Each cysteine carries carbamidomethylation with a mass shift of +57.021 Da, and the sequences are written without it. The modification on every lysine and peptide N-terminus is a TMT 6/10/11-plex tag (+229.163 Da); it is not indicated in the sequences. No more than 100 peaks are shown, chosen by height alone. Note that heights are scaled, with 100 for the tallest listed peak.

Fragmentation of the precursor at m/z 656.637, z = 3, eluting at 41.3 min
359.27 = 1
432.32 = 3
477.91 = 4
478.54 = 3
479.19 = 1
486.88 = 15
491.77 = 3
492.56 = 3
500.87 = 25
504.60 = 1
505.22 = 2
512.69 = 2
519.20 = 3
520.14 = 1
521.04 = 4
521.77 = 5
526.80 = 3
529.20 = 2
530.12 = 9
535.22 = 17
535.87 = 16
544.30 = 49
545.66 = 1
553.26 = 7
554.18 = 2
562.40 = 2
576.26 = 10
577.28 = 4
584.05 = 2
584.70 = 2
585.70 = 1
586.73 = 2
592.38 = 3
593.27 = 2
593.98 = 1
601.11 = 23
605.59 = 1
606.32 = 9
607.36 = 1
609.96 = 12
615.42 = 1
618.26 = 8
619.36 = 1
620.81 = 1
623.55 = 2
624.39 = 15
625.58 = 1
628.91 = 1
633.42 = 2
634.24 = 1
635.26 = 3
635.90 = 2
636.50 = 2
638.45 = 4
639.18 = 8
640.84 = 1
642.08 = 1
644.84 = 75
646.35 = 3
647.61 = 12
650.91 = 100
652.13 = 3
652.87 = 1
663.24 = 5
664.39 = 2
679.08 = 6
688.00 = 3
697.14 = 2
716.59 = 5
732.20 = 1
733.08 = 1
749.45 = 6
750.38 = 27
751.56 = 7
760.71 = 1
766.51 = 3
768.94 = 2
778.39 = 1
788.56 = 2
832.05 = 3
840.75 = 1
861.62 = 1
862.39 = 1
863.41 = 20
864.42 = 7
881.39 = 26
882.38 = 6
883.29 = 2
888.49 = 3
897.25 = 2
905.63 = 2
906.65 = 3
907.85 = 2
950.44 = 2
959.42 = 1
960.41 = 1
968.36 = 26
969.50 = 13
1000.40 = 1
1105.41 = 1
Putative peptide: EQMMNHSMSSGSGSLR (confidence 99%)
Modified residues: only the fixed ones
Monoisotopic mass: 1966.8862 Da
Matched intensity: 51%
Bonds covered: 9 of 15
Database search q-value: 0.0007
Assigned peaks:
650.91: prec-H2O+++
544.30: b_7++
750.38: y_8
881.39: y_9
968.36: y_10
500.87: b_6++
863.41: b_5 or y_9-H2O
969.50: y_10 M+1
609.96: b_8++
576.26: y_6
618.26: b_3
553.26: y_11++
751.56: y_8 M+1
882.38: y_9 M+1
749.45: b_4
663.24: y_7
577.28: y_6 M+1
519.20: y_5
664.39: y_7 M+1
619.36: b_3 M+1
520.14: y_5 M+1

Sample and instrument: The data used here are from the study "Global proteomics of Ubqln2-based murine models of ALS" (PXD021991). The study covers Homo sapiens and Mus musculus. Conditions of this sample: material: hippocampus; tmt channels: Ubqln2 knockout and wild type littermates mixed; method: TMT10-plex SPS-MS3, Orbitrap Fusion; fraction: 3. The protease here was trypsin. Fragmentation | CID. Fragments were measured at unit resolution, so match them within 0.5 m/z.